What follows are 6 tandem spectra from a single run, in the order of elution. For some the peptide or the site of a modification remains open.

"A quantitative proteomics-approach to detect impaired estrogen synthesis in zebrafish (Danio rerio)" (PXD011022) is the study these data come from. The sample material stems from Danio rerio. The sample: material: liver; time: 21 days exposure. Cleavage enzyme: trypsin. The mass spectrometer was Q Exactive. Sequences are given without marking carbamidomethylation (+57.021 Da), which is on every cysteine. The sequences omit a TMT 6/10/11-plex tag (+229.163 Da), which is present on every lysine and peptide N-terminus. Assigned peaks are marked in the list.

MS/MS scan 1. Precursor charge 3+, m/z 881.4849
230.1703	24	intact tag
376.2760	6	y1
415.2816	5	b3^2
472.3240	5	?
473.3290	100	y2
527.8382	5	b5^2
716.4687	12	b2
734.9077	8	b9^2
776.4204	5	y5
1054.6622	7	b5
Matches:
  EKLPQPSDDPVSLMGDPK with an M+2 precursor, high
Modified residues: only the fixed ones
Formula: C108[13C]12H197N24[15N]3O36S
Intensity explained: 97%
Bonds covered: 7 of 17
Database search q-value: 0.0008
Species: Danio rerio
Observed mass: 2641.433 Da (M+2 peak)
Stretches of unproven order: E1-K2, P4-Q5, P6-D9, P10-L13, M14-D16

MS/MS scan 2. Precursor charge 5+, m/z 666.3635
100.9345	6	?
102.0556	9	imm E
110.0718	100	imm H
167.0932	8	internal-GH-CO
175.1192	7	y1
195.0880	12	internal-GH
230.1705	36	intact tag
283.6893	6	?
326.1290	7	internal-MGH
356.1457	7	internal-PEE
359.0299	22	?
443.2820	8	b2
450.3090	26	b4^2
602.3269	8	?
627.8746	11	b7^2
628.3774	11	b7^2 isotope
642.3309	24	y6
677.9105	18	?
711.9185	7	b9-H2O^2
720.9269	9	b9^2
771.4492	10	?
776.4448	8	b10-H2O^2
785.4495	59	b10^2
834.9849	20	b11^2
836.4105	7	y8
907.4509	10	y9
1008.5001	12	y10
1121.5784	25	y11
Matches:
  VNVKPEEVSEVIMGHVLTAGHGQNPAR with an M+1 precursor, high
Modified residues: only the fixed ones
Formula: C139[13C]8H242N40[15N]2O43S
Intensity explained: 86%
Bonds covered: 12 of 26
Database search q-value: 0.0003
Species: Danio rerio
Observed mass: 3326.781 Da (M+1 peak)
Stretches of unproven order: V1-N2, V3-K4, P5-E7, V8-S9, I12-V16, G20-H21, G22-A26

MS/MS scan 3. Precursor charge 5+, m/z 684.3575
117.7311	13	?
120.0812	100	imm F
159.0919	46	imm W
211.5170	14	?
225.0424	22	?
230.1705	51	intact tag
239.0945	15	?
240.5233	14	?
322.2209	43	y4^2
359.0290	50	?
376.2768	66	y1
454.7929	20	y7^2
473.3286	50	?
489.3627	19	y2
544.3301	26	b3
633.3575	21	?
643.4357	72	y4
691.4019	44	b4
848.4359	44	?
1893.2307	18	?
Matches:
  NTVFTNVGETSDGGVWWEGLEPPAPGIK with an M+2 precursor, low
Observed mass: 3416.751 Da (M+2 peak)

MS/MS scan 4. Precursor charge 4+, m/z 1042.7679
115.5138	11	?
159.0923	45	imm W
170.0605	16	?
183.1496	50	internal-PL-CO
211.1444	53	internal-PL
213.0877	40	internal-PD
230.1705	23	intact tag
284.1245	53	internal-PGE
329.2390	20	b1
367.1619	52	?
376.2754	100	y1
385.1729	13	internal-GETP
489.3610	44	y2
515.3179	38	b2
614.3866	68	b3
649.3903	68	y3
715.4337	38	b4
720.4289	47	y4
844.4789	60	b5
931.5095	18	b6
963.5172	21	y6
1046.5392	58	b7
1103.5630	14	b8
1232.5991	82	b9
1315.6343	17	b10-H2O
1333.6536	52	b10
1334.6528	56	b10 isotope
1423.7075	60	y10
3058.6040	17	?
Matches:
  VWVTESDGETPLVGEVWPGETVFPDFTNEACIK with an M+1 precursor, very high
Modified residues: only the fixed ones
Formula: C184[13C]8H286N40[15N]2O59S
Intensity explained: 92%
Bonds covered: 16 of 32
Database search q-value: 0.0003
Species: Danio rerio
Observed mass: 4167.042 Da (M+1 peak)
Stretches of unproven order: P11-F23, P24-T27, N28-E29

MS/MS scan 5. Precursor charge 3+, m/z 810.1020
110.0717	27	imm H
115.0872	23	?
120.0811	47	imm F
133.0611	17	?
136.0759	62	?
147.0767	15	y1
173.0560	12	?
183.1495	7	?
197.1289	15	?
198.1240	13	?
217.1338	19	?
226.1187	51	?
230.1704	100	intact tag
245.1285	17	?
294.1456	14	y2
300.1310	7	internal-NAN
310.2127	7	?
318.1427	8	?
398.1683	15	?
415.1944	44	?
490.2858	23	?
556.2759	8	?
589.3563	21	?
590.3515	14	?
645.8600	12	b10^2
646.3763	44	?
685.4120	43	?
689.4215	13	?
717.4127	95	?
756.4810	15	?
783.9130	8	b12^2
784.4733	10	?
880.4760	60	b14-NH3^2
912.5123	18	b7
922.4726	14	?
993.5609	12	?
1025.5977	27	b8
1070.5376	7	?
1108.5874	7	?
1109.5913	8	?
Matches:
  VLNANNGIHQFELPLPFFQ with an M+1 precursor, low
Observed mass: 2427.284 Da (M+1 peak)

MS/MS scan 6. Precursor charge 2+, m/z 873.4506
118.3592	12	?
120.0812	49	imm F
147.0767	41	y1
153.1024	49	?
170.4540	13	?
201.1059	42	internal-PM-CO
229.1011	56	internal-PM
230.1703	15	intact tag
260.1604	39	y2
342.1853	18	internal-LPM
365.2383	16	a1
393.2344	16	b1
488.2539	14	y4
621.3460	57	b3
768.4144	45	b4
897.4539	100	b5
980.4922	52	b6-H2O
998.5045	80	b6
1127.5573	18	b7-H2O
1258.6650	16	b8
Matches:
  YLDFETFLPMLQ, very high
Modified residues: only the fixed ones
Formula: C81[13C]4H125N14[15N]O22S
Intensity explained: 90%
Bonds covered: 8 of 11
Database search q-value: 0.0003
Species: Danio rerio
Observed mass: 1744.887 Da
Peptide ends: one end was not made by the enzyme
Stretches of unproven order: L2-D3, F7-L8, P9-M10